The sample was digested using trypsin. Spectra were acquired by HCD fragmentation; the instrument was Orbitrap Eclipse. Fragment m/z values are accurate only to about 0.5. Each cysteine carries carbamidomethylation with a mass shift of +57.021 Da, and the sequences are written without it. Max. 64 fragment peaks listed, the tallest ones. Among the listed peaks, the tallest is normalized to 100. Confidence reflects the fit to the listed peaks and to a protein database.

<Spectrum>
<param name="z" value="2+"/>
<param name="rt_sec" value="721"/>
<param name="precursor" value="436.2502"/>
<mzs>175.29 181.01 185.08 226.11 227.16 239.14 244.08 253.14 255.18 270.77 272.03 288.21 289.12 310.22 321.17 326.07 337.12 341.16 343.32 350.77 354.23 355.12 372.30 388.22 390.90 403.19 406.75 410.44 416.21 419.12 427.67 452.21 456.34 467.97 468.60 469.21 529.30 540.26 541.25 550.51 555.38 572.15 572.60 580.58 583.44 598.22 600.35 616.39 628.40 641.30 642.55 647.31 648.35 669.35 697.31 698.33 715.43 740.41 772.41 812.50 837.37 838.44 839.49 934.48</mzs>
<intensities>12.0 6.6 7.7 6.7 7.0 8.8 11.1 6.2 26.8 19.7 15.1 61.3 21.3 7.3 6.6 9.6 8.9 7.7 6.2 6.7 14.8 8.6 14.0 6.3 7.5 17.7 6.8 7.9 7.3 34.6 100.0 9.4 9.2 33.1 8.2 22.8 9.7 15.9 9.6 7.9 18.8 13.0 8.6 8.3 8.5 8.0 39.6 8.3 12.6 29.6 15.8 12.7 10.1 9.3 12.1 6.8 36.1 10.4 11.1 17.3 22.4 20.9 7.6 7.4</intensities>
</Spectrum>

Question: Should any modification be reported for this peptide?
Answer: None to report.

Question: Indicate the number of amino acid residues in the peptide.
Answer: Length: 7 residues.

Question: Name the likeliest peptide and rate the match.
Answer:
#1 RCVLAPR: 99%

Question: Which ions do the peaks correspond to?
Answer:
* 255.18 = y2-NH3+
* 343.32 = y3+
* 388.22 = a3+
* 416.21 = b3+
* 427.67 = precursor-H2O++
* 456.34 = y4+
* 529.30 = b4+
* 555.38 = y5+
* 600.35 = b5+
* 669.35 = a6+
* 697.31 = b6+
* 715.43 = y6+

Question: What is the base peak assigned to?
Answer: The peak at m/z 427.67 is assigned to precursor-H2O++, which represents the whole peptide after loss of water.